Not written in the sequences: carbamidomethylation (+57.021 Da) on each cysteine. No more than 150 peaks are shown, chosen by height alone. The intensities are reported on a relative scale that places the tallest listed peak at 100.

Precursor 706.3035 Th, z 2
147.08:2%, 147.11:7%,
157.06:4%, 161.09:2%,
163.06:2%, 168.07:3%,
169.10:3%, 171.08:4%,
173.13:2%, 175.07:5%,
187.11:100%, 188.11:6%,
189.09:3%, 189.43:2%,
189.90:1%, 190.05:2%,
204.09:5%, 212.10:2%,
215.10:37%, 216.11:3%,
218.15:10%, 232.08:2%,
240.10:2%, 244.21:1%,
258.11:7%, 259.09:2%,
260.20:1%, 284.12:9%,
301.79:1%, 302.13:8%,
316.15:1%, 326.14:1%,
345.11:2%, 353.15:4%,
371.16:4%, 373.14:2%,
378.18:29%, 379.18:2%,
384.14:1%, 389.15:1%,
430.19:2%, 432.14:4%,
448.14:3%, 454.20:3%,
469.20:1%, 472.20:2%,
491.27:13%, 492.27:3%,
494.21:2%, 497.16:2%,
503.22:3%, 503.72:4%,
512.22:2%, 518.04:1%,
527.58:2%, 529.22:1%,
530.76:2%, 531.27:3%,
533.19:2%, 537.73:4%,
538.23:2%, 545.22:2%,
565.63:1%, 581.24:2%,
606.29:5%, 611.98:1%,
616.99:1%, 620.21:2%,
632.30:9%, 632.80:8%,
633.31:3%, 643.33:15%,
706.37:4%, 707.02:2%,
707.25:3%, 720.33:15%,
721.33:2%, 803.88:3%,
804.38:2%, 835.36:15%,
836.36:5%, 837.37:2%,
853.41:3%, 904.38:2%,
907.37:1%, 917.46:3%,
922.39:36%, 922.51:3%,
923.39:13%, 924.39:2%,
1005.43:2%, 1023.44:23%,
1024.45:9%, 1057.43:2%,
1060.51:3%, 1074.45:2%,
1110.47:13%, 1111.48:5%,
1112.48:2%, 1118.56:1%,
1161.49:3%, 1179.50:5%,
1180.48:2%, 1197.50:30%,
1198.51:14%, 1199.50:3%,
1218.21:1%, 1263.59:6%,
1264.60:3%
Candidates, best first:
1) DVSSTSDNDICAK	high, 99%
PTMs: only the fixed ones | Formula: C54H90N16O26S | Precursor error: -0.6 ppm | Explained intensity: 73% | Source protein: Galactose-specific adhesin 170kD subunit, putative (EHI_042370, B1N559) | Organism: Entamoeba histolytica | Neutral mass: 1410.592 Da
Peak labels: 147.08 = int(SS-CO) | 147.11 = y1+ | 157.06 = int(SS-H2O) | 161.09 = int(ST-CO) | 171.08 = int(ST-H2O) | 175.07 = int(SS) | 187.11 = a2+ | 188.11 = a2+ 13C | 189.09 = int(ST) | 215.10 = b2+ | 216.11 = b2+ 13C | 218.15 = y2+ | 232.08 = int(CA) | 284.12 = b3-H2O+ | 302.13 = b3+ | 345.11 = int(DND) | 371.16 = b4-H2O+ | 378.18 = y3+ | 379.18 = y3+ 13C | 389.15 = int(DIC) | 432.14 = int(SDND) | 472.20 = b5-H2O+ | 491.27 = y4+ | 492.27 = y4+ 13C | 503.22 = y9-H2O++ | 512.22 = y9++ | 606.29 = y5+ | 720.33 = y6+ | 721.33 = y6+ 13C | 835.36 = y7+ | 836.36 = y7+ 13C | 904.38 = y8-H2O+ | 922.39 = y8+ | 923.39 = y8+ 13C | 1005.43 = y9-H2O+ | 1023.44 = y9+ | 1024.45 = y9+ 13C | 1110.47 = y10+ | 1111.48 = y10+ 13C | 1112.48 = y10+ 13C2 | 1179.50 = y11-H2O+ | 1180.48 = y11-NH3+ | 1197.50 = y11+ | 1198.51 = y11+ 13C

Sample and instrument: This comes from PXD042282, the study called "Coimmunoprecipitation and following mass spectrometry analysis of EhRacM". Species sampled: Entamoeba histolytica HM-1:IMSS. Conditions of this sample: strain: HM-1:IMSS; material: trophozoites; genotype: HA-EhRacM overexpression; treatment: DSP crosslinking; medium: BIS medium; extract: anti-HA co-immunoprecipitation eluate. Digestion protease: trypsin. Instrument = Orbitrap Fusion Lumos.